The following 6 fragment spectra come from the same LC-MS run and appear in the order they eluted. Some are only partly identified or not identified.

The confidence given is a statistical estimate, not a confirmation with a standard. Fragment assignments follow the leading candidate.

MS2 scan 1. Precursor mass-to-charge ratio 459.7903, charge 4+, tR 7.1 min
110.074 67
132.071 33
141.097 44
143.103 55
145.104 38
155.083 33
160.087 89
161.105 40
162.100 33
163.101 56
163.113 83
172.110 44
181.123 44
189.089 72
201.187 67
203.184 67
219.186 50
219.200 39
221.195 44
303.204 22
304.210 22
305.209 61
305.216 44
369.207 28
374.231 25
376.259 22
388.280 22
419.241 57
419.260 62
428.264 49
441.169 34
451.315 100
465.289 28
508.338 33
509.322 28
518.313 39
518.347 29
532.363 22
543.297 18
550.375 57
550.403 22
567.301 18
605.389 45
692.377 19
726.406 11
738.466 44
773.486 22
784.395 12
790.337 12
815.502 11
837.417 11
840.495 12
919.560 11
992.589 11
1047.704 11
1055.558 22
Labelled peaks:
y3^2: 303.204
tag ion: 305.216
b1: 419.260
y1: 451.315
y2: 508.338
b4^2: 532.363
y3: 605.389
y5: 773.486
Putative peptide: [+304.2054]-NVIK[+304.2054]PAPGK[+304.2054], 0.40; else [+304.2054]-NVLK[+304.2054]PAPGK[+304.2054], 0.15
The I/L forms fit the peaks equally well.

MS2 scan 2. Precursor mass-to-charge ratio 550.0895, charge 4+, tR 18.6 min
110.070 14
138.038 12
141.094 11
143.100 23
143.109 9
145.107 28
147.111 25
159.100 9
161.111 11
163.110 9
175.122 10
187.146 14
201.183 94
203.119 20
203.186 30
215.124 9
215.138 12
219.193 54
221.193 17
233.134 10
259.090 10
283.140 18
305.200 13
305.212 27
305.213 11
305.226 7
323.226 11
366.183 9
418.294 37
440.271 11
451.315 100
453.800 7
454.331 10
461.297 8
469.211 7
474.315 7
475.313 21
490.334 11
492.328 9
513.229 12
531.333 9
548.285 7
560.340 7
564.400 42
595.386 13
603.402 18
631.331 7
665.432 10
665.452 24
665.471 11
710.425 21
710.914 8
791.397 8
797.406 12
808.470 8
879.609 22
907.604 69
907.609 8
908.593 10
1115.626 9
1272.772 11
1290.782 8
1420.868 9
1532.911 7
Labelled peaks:
internal PGQ: 283.140
tag ion: 305.212
b1: 418.294
y1: 451.315
b2: 475.313
internal PGQTE: 513.229
y7-NH3^2: 560.340
y2: 564.400
b6^2: 595.386
y3: 665.452
b8^2: 710.425
b10-H2O^2: 808.470
a3: 879.609
b3: 907.609
b7-H2O: 1272.772
b7: 1290.782
b9: 1532.911
Putative peptide: [+304.2054]-LGK[+304.2054]PGQTEITLK[+304.2054], 0.98
Precursor error: -14.6 ppm
Bonds covered: 9 of 11

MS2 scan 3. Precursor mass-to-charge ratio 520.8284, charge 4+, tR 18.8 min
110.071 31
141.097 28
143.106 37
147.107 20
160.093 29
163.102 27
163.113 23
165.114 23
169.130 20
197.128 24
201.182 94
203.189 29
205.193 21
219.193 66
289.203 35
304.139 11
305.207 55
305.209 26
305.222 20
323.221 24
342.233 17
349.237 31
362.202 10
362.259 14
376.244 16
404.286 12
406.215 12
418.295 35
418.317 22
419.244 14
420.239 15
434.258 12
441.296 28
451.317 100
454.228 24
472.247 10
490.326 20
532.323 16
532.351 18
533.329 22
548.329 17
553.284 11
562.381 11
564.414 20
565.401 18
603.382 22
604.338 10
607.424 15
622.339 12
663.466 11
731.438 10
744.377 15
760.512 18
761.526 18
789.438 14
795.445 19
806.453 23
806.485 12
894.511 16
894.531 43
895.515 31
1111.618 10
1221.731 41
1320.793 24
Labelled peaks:
tag ion: 305.209
b1: 418.295
y1: 451.317
b3: 603.382
y3: 663.466
y4: 760.512
b5: 789.438
b10-H2O^2: 806.485
b6: 1221.731
b7: 1320.793
Putative peptide: [+304.2054]-INAEGK[+304.2054]VPVIK[+304.2054], 0.85
Precursor error: -16.3 ppm
Bonds covered: 7 of 10

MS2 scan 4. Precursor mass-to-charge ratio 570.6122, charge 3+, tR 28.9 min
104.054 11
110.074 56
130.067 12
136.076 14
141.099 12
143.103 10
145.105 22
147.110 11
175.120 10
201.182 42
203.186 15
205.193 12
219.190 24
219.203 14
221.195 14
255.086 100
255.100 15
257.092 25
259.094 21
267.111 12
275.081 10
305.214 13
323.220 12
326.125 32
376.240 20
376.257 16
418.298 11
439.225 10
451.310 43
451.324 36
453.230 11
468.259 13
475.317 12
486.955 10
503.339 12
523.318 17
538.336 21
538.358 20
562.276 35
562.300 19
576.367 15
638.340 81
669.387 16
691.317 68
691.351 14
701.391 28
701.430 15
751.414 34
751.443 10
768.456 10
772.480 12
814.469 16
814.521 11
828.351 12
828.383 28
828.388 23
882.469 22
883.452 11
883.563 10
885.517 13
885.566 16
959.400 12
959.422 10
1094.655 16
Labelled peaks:
imm M: 104.054
imm H: 110.074
y1: 175.120
internal GGC[+57.0215]: 275.081
tag ion: 305.214
b2: 523.318
y5: 562.276
b3: 638.340
y6: 691.317
b4: 751.443
y7: 828.383
b5: 882.469
y8: 959.422
Putative peptide: [+304.2054]-AFDLMHEGGC[+57.0215]LR, 0.95
Precursor error: -10.8 ppm
Bonds covered: 7 of 11
Species: Arachis hypogaea

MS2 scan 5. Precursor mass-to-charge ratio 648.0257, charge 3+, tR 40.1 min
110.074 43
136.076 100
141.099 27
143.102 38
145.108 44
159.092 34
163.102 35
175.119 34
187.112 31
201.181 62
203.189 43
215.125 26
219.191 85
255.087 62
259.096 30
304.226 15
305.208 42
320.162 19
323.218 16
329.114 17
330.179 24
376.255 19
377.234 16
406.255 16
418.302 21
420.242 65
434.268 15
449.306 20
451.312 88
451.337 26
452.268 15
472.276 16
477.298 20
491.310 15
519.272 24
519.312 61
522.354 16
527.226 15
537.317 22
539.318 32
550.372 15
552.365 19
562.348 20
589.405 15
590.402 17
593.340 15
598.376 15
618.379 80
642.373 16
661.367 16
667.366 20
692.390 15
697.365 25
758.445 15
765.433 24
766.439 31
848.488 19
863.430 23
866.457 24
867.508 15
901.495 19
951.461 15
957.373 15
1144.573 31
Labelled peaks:
imm Y: 136.076
tag ion: 305.208
b1: 420.242
y1: 451.312
a2: 491.310
b2: 519.312
y2: 598.376
b3: 618.379
b4: 765.433
b5-H2O: 848.488
b7: 1144.573
Putative peptide: [+304.2054]-DVVFTYDVTFK[+304.2054], 0.85
Precursor error: -8.0 ppm
Bonds covered: 7 of 10

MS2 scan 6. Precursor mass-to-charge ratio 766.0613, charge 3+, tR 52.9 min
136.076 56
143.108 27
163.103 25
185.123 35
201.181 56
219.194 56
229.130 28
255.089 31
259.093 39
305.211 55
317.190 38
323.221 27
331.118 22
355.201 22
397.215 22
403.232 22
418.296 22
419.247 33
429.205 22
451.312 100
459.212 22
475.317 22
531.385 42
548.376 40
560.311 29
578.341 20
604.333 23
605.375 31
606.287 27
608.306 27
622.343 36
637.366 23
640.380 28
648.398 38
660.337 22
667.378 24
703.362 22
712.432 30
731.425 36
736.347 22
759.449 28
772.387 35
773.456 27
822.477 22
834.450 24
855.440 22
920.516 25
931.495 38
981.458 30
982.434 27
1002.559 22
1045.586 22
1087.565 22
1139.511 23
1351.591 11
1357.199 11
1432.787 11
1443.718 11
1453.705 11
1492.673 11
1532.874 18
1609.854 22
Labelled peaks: none made
Putative peptide: none found

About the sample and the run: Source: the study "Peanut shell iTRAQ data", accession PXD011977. Sample source (organism): Arachis hypogaea. Sample details: run type: fraction series; material: shell; extract: high-pH reversed-phase peptide fraction; itraq channels: mixed treatment conditions. Enzyme: trypsin. Analysis was carried out on TripleTOF 5600.